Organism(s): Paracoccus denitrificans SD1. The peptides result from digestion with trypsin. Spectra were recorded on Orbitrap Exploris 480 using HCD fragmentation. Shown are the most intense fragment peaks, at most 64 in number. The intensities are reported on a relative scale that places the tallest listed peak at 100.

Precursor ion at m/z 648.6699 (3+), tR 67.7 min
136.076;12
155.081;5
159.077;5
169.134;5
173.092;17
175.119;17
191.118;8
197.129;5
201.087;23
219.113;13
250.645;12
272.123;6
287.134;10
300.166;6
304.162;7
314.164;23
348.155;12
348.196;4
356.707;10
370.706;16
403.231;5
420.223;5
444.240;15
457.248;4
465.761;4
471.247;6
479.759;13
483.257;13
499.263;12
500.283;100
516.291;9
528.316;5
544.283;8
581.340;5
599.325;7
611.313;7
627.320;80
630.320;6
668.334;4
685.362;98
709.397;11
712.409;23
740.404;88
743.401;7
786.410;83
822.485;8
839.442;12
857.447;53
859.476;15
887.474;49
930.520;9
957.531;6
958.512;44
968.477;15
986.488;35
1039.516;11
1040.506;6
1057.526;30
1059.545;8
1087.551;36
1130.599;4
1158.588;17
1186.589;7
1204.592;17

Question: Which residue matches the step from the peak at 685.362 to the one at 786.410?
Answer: Delta = 101.048; match: threonine (T) (residue mass 101.048).

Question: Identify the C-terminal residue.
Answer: That is arginine (R).

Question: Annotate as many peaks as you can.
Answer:
500.283  y4
685.362  y6
740.404  b6
786.410  y7
627.320  b5
857.447  y8
887.474  b7
958.512  b8
1087.551  b9
986.488  y9
1057.526  y10
712.409  a6
314.164  b5++
201.087  AE internal
1204.592  y11
175.119  y1
1158.588  b10
173.092  AT internal
370.706  b6++
444.240  b7++
968.477  y9-H2O
859.476  a7
479.759  b8++
219.113  FA internal
483.257  y4-NH3
250.645  y4++
348.155  FAE internal
839.442  y8-H2O
499.263  b4
1039.516  y10-H2O
287.134  y2-NH3
930.520  a8
191.118  FA-CO internal
544.283  b9++
1186.589  y11-H2O
304.162  y2
611.313  y5-NH3
599.325  a5
471.247  b8-NH3++
630.320  b11++
1040.506  y10-NH3
272.123  AEA internal
159.077  TG internal
403.231  y3
169.134  PV-CO internal
420.223  y8-H2O++
155.081  AT-H2O internal
197.129  PV internal
668.334  y6-NH3
1130.599  a10

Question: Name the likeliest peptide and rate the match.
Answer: DRLNQIFAEATGQPVER
Confidence: almost certain, 99%

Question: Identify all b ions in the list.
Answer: b4, b5, b6, b7, b8, b9, b10 and b11.

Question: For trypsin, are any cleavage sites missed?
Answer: 1, after R2.

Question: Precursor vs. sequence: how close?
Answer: m/z (calc) = 648.6693; error = +0.9 ppm.